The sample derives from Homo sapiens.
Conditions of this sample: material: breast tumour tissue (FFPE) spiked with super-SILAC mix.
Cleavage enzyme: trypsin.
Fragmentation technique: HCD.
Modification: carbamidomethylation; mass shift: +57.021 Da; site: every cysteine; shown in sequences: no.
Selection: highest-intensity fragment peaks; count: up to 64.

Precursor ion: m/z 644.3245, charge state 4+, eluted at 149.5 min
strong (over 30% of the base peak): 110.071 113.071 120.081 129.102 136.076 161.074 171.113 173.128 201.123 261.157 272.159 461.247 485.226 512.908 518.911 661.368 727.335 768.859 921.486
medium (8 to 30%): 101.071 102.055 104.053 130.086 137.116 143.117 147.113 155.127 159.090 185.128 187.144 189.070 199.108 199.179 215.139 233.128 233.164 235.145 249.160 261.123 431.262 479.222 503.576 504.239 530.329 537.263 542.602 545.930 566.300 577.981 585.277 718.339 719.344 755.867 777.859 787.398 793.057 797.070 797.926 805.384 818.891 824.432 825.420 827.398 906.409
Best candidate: TPEELQAERN(+0.98)FHTVPYMVGINK - 60%; or TPEELQ(+0.98)AERNFHTVPYMVGINK - 40%
Source protein: Liver carboxylesterase 1 (CES1, P23141) | Observed mass: 2573.269 Da
Fragment assignments, assuming the first: immonium Q at 101.07 | immonium E at 102.06 | immonium M at 104.05 | immonium H at 110.07 | immonium F at 120.08 | y(1)-H2O at 129.10 | y(1)-NH3 at 130.09 | immonium Y at 136.08 | y(1) at 147.11 | a(2) at 171.11 | internal TV-CO at 173.13 | b(2) at 199.11 | internal TV at 201.12 | internal PY-CO at 233.13 | internal PY at 261.12 | y(2) at 261.16 | y(4) at 431.26 | y(8) 2+ at 461.25 | b(12) 3+ at 485.23 | b(13) 3+ at 518.91 | y(5) at 530.33 | b(10) 2+ at 585.28 | y(6) at 661.37 | b(12)-H2O 2+ at 718.34 | b(12) 2+ at 727.34 | b(13)-H2O 2+ at 768.86 | b(13) 2+ at 777.86 | b(14)-NH3 2+ at 818.89 | y(7) at 824.43 | b(14) 2+ at 827.40 | y(8) at 921.49